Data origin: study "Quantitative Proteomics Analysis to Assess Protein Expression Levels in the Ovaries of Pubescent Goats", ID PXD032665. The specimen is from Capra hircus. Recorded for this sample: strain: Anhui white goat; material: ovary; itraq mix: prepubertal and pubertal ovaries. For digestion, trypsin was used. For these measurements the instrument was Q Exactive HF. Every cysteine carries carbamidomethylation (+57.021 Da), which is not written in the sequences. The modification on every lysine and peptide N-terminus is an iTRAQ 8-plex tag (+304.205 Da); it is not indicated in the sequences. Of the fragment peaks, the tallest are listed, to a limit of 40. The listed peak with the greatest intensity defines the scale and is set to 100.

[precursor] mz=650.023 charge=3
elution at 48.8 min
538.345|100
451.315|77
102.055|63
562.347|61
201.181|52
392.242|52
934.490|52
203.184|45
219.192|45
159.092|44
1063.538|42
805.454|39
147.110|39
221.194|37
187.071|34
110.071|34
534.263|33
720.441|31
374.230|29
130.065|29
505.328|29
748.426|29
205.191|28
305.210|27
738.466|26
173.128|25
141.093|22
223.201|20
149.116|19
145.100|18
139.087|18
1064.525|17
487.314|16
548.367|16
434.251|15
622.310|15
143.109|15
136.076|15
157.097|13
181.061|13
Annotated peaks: 451.315 [y1], 538.345 [y2], 738.466 [y4], 392.242 [b1], 505.328 [b2], 562.347 [b3], 748.426 [b4], 805.454 [b5], 934.490 [b6], 1063.538 [b7], 720.441 [y4-H2O], 487.314 [b2-H2O], 187.071 [int. GE], 102.055 [immonium E], 159.092 [immonium W], 305.210 [whole tag]
Proposed peptides:
#1 SIGWGEEFSLSK (confidence 99%)
Modifications: only the fixed ones
Theoretical neutral mass: 1947.0563 Da
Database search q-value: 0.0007
Organism: Capra hircus
Neutral mass: 1947.047 Da